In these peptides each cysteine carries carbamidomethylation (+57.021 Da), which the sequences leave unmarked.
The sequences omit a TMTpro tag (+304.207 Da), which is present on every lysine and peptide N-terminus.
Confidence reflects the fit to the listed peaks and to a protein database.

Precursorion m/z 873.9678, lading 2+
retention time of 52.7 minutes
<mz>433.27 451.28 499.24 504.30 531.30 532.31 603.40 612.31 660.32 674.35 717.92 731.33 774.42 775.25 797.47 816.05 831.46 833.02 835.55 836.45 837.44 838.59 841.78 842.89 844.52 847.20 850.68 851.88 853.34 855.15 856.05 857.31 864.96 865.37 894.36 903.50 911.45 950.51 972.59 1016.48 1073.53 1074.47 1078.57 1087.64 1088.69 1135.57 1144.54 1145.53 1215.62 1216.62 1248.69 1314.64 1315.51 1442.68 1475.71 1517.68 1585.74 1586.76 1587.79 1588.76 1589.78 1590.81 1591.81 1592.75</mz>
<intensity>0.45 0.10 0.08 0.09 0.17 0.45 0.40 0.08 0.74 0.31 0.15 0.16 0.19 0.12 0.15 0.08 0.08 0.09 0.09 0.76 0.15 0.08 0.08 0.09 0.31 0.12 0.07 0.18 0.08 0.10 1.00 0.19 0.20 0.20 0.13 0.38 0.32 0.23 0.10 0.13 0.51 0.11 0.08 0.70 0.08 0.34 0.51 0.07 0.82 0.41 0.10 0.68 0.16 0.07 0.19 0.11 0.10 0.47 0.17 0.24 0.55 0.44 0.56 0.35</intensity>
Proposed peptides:
1) QVAAGLGADETSAPR (0.99)
Modified residues: only the fixed ones; Theoretical neutral mass: 1745.9233 Da; Share of listed intensity explained: 46%; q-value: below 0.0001; Precursor neutral mass: 1745.921 Da
What each peak is:
y13	1215.62
y6	660.32
b9	1087.64
y14	1314.64
y11	1073.53
y12	1144.54
b1	433.27
b2	532.31
b3	603.40
y9	903.50
b6	844.52
b4	674.35
precursor-H2O++	864.96
b13	1475.71
y5	531.30
y14 13C	1315.51
b5	731.33
y10	1016.48
y11 13C	1074.47
b8	972.59
a2	504.30
b9 13C	1088.69
y12 13C	1145.53

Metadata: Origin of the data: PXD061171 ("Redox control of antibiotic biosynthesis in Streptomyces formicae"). Source species: Streptomyces formicae. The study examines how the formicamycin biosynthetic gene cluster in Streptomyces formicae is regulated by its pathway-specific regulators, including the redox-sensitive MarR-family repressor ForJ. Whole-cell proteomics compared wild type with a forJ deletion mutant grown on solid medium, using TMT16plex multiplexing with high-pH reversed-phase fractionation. Protease: trypsin. Spectra were recorded on Orbitrap Eclipse using CID fragmentation. Expect fragment mass errors of up to 0.5 m/z.